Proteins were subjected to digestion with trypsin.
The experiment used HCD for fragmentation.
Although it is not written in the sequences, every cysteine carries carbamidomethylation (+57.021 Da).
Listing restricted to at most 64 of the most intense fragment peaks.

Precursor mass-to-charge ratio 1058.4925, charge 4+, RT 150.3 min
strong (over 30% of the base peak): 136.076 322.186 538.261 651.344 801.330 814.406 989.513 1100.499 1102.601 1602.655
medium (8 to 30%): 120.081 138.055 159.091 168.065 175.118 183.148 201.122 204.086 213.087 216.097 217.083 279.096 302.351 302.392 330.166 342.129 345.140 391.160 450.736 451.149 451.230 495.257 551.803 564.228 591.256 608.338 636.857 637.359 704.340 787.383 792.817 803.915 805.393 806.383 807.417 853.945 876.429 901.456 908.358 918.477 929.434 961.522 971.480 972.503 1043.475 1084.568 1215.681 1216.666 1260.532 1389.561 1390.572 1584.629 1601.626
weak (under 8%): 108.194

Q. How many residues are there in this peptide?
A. Residues: 37.

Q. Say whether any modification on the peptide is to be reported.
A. None.

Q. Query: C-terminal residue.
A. Arginine, i.e. R.

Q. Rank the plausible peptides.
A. LPCSFVTLALLGSYTVQSELGDYDPDECGNDYISEFR - 90%

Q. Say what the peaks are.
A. Imm-F at 120.081, Imm-Y at 136.076, y1 at 175.118, a2 at 183.148, int. VT at 201.122, int. DP at 213.087, int. QS at 216.097, int. SE at 217.083, int. DY at 279.096, y2 at 322.186, int. SEL at 330.166, int. PDE at 342.129, int. QSE at 345.140, int. GDYD at 451.149, y3 at 451.230, y4 at 538.261, int. PCSFV at 591.256, y5 at 651.344, b6 at 704.340, b7-18 at 787.383, y13-17^2 at 792.817, y13^2 at 801.330, b7 at 805.393, b7 M+1 at 806.383, y6 at 814.406, b8 at 918.477, y7 at 929.434, a9 at 961.522, b9 at 989.513, y8 at 1043.475, b10-18 at 1084.568, y9 at 1100.499, b10 at 1102.601, b11 at 1215.681, b11 M+1 at 1216.666, y10 at 1260.532, y11 at 1389.561, y11 M+1 at 1390.572, y13-17 at 1584.629

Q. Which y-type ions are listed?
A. y1, y2, y3, y4, y5, y6, y7, y8, y9, y10, y11 and y13.

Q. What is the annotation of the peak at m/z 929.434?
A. Peak m/z 929.434 -> y7: the last 7 residues (DYISEFR), charge 1+.

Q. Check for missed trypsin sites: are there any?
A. None present.